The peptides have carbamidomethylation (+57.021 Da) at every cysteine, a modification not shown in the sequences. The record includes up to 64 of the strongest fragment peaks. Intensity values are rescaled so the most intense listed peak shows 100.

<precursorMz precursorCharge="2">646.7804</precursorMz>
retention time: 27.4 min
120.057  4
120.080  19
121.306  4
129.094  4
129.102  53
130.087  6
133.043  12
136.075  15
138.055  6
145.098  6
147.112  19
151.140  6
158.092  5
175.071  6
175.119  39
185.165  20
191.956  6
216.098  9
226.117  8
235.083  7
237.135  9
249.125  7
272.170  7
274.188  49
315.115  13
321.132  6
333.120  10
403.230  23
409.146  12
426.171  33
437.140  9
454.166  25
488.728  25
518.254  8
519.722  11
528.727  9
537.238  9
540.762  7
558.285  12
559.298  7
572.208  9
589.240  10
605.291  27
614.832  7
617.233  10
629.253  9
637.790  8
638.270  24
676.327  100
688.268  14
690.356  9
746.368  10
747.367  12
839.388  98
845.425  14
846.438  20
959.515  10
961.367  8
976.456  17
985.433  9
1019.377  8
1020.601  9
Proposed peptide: DSNHYASDEVR
Match confidence: very strong
Modifications: none
Formula: C52H77N17O22
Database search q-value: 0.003
Neutral mass: 1291.546 Da
Matched peaks:
imm(Y)	136.075
y1-17	158.092
a2	175.071
y1	175.119
y2	274.188
y3	403.230
a4	426.171
b4-17	437.140
b4	454.166
y8^2	488.728
y4	518.254
y9-17^2	537.238
a5	589.240
y5	605.291
b5	617.233
precursor-17^2	638.270
y6	676.327
b6	688.268
y7	839.388
y8	976.456
b9	1019.377

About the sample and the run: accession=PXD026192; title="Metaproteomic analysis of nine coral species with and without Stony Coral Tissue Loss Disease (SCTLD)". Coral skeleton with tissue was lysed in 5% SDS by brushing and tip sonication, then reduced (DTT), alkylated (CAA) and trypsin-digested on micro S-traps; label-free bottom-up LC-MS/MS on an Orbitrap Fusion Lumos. The sample: organism: Dichocoenia stokesii; material: coral nubbin (tissue with skeleton). Proteolytic enzyme: trypsin. Source instrument: Orbitrap Fusion Lumos.